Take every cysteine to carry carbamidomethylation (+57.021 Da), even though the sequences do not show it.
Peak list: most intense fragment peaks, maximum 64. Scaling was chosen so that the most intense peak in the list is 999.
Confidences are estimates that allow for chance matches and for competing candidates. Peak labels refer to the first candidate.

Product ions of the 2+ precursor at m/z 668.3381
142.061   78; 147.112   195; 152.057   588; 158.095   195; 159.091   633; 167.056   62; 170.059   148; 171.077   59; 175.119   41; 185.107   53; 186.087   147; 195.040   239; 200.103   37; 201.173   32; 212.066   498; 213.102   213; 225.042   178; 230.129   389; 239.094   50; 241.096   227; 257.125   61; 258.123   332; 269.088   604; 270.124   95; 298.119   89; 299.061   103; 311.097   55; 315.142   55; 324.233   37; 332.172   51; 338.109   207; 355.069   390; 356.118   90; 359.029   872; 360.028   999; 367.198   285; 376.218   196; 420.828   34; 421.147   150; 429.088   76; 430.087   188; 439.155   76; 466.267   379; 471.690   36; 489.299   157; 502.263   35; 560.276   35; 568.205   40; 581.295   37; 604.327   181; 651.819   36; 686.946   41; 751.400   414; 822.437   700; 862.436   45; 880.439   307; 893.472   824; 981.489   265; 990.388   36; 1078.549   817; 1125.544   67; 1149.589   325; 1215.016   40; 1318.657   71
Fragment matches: 147.112 y(1) | 367.198 y(3) | 466.267 y(4) | 581.295 y(5) | 822.437 y(8) | 893.472 y(9) | 1078.549 y(11) | 1149.589 y(12) | 258.123 b(2) | 315.142 b(3) | 502.263 y(10)-H2O^2 | 230.129 a(2) | 200.103 internal AGA | 257.125 internal AGQ | 159.091 imm W
Match: WAGQAGALDVGYK (0.95)
Chemical formula: C61H90N16O18; Calculated monoisotopic mass: 1334.6619 Da; Precursor mass error: -0.2 ppm; Share of listed intensity explained: 36%; Bond coverage: 9 of 12; Protein: NADH-ubiquinone oxidoreductase 75 kDa subunit, mitochondrial (nuo-5, Q9N4Y8); Taxon: Caenorhabditis elegans; Residues the ladder does not order: G6-L8, G11-Y12

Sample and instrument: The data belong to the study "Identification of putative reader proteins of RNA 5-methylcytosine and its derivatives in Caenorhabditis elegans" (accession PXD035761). Derived from Caenorhabditis elegans. Conditions of this sample: material: whole worm lysate, RNA bait pulldown; time: gravid adult; medium: NGM plates with E. coli HB101. Peptides were produced with trypsin as the protease. MS/MS acquired on Q Exactive. Fragments with a clear isotope pattern were recalculated as singly charged ions.